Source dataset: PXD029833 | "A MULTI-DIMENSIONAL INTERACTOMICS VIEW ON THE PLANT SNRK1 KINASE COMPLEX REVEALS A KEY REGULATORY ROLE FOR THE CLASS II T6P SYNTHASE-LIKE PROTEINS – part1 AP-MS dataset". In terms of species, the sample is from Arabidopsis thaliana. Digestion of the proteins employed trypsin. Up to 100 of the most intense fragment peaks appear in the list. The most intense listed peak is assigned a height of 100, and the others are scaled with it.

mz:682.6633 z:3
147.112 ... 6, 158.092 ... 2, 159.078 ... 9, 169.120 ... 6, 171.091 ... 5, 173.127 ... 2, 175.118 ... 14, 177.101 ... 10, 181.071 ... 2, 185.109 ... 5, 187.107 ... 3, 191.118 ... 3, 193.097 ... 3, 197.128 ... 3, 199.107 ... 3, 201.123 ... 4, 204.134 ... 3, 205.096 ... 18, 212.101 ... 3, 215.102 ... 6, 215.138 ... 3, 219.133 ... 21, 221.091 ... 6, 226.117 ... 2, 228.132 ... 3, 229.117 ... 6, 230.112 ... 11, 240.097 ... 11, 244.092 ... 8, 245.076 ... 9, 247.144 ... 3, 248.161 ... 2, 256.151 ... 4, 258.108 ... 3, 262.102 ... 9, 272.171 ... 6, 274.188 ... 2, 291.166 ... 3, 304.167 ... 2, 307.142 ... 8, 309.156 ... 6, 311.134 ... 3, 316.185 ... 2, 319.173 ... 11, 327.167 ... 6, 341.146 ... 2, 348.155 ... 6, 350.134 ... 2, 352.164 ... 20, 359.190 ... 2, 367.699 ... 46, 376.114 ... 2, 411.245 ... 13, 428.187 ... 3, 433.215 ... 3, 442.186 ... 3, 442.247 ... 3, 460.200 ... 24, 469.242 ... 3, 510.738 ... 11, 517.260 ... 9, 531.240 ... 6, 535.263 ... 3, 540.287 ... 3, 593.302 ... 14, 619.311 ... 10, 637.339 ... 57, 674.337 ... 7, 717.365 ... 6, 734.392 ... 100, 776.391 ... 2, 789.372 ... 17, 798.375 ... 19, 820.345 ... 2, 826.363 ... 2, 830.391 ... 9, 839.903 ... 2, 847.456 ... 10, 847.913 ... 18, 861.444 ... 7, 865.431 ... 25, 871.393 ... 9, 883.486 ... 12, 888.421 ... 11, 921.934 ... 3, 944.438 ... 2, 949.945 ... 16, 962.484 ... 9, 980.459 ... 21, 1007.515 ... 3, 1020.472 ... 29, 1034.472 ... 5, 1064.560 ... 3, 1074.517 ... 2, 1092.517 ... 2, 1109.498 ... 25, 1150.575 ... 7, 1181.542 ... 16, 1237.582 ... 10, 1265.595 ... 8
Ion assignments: 175.118 -> y1, 274.188 -> y2, 411.245 -> y3, 540.287 -> y4, 637.339 -> y5, 319.173 -> y5++, 734.392 -> y6, 367.699 -> y6++, 865.431 -> y7, 433.215 -> y7++, 980.459 -> y8, 1109.498 -> y9, 798.375 -> y13++, 847.913 -> y14++, 949.945 -> y16++, 205.096 -> b2, 352.164 -> b3, 469.242 -> b8++, 1181.542 -> b10, 158.092 -> y1-NH3, 717.365 -> y6-NH3, 359.190 -> y6-NH3++, 789.372 -> y13-H2O++, 177.101 -> a2, 201.123 -> int. VE-CO, 212.101 -> int. TQ-H2O, 229.117 -> int. VE, 230.112 -> int. TQ, 245.076 -> int. ED, 247.144 -> int. FV, 304.167 -> int. GFV, 376.114 -> int. EDM
Top candidate: FGFVETQKEDMPPEHVR
Match confidence: 99%
Alternative assignments: n/a
PTMs: none | Theoretical neutral mass: 2044.9677 Da | Precursor mass error: +0.2 ppm | Intensity explained: 55% | Order taken from the database: E5-K8